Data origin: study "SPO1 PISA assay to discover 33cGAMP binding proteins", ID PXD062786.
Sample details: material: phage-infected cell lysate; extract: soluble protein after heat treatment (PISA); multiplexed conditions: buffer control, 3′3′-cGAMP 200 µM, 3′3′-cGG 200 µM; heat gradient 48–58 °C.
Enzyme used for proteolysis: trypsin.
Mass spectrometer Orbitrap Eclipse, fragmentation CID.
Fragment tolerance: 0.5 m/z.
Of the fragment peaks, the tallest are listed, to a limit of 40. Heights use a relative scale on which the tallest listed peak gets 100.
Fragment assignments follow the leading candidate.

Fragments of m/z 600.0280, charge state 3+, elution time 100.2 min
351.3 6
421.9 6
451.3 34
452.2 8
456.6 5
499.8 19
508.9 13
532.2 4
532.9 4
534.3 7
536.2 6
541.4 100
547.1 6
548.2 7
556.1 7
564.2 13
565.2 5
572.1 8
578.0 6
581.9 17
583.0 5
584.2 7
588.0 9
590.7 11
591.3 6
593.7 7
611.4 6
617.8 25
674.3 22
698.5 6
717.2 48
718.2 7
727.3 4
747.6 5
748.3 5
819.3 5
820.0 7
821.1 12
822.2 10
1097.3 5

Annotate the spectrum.
541.4: y7(2+); 717.2: b4; 451.3: y1; 617.8: b9(2+); 674.3: b10(2+); 564.2: y2; 588.0: b3; 452.2: y1 isotope; 718.2: b4 isotope; 547.1: y2-NH3; 565.2: y2 isotope; 1097.3: b8

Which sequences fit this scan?
[TMTpro]-VAIEPPADHIK[TMTpro] (98%)

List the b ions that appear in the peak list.
b3, b4, b8, b9 and b10.

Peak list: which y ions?
y1, y2 and y7.

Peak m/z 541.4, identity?
m/z 541.4 is identified as y7(2+), representing the last 7 residues (PPADHIK), charge 2+.